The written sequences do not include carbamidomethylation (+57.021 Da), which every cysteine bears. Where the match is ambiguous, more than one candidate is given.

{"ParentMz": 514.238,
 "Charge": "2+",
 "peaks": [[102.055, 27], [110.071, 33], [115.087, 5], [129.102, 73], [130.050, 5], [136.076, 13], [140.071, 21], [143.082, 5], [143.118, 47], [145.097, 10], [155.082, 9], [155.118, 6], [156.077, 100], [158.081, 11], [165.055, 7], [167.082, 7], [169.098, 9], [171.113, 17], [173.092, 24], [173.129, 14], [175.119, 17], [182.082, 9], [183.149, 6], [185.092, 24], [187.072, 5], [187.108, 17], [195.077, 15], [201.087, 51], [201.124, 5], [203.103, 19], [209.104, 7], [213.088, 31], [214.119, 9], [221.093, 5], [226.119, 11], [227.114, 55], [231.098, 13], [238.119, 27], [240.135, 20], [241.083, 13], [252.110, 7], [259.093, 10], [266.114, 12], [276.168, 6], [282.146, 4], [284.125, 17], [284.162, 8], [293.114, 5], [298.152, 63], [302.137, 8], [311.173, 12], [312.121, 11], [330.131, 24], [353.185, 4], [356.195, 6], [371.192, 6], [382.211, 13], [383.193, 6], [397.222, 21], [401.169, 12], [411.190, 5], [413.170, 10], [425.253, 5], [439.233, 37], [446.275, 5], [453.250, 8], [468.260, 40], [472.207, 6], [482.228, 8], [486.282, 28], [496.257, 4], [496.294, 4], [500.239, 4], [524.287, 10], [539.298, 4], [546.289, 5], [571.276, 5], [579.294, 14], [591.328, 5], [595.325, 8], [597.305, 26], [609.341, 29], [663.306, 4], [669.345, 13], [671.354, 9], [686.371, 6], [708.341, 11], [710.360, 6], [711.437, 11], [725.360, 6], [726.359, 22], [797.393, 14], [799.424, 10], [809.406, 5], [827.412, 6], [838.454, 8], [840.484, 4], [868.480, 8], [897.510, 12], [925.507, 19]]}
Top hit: ETAEEAVAAH (near certain)
Modifications: none
Chemical formula: C42H66N12O18
Explained intensity: 37%
Bonds covered: 8 of 9
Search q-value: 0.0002
From protein: RRM domain-containing protein (hrpu-2, G4SPY0)
Measured neutral mass: 1026.461 Da
Fragment assignments: 156.08 y1; 298.15 y3; 227.11 y2; 468.26 y5; 110.07 Imm-H; 213.09 b2-H2O; 102.06 a1; 597.31 y6; 330.13 internal AEE; 397.22 y4; 203.10 a2; 284.13 b3-H2O; 579.29 y6-H2O; 797.39 y8; 231.10 b2; 401.17 internal AEEA; 708.34 y7-H2O; 312.12 internal AEE-H2O; 413.17 b4-H2O; 302.14 b3; 209.10 y2-H2O; 371.19 internal EAVA

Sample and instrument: The analysed material came from Caenorhabditis elegans. The sample: strain: syp-4::ha(ie29); gfp::cosa-1(meIs8); genotype: HA-tagged SYP-4, GFP-tagged COSA-1; material: meiotic nuclei from germline; time: young adult (48 hours after L1); medium: peptone-enriched nematode growth medium with E. coli OP50; treatment: bait: anti-HA antibody (SYP-4::HA); extract: anti-HA immunoprecipitation, in-gel digestion. Proteins were cut into peptides with chymotrypsin.